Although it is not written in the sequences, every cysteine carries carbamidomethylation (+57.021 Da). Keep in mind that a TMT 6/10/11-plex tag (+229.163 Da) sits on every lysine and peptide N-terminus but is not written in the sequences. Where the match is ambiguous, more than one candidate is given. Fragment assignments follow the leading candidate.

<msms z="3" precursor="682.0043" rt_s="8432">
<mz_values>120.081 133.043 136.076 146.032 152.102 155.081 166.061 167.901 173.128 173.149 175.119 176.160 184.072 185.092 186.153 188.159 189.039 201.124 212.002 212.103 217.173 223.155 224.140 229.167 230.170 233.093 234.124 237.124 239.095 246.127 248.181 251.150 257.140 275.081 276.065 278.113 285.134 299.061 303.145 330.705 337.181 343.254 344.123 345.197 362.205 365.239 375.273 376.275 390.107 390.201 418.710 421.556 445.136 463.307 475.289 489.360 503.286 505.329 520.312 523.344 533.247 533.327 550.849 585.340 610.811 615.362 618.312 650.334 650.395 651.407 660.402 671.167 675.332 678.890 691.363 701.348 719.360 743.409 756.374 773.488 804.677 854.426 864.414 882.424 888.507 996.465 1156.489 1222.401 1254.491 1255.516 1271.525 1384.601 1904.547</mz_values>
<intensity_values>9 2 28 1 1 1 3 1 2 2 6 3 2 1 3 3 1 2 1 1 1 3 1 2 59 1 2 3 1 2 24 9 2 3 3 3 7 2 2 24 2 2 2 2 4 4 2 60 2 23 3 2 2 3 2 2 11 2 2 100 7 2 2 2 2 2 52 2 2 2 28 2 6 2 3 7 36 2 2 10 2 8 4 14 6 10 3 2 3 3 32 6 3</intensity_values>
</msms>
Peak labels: 376.275 y1, 523.344 y2, 660.402 y3, 330.705 y3++, 773.488 y4, 888.507 y5, 390.201 b1, 503.286 b2, 618.312 b3, 719.360 b4, 882.424 b5, 996.465 b6, 1156.489 b7, 1271.525 b8, 1384.601 b9, 701.348 b4-H2O, 864.414 b5-H2O, 1254.491 b8-NH3, 362.205 a1, 475.289 a2, 691.363 a4, 854.426 a5, 223.155 internal LH-CO, 251.150 internal LH, 257.140 internal HF-CO, 275.081 internal NC, 276.065 internal CD, 278.113 internal YN, 285.134 internal HF, 390.107 internal NCD, 120.081 imm(F), 133.043 imm(C(cam)), 136.076 imm(Y), 230.170 intact tag
Top candidate: CLDTYNCDLHFK (prob. 0.99)
Molecular formula: C84[13C]8H140N20[15N]2O26S2 | Precursor error: -2.4 ppm | Bonds covered: 11 of 11 | Protein match: Heterogeneous nuclear ribonucleoprotein U (HNRNPU, Q00839) | Protein positions: 289-300 | Species: Homo sapiens | Precursor neutral mass: 2042.991 Da | Termini: one end was not made by the enzyme

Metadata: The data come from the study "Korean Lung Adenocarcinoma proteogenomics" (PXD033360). Organism(s): Homo sapiens. Protein cleavage by trypsin. Setup: Q Exactive, HCD.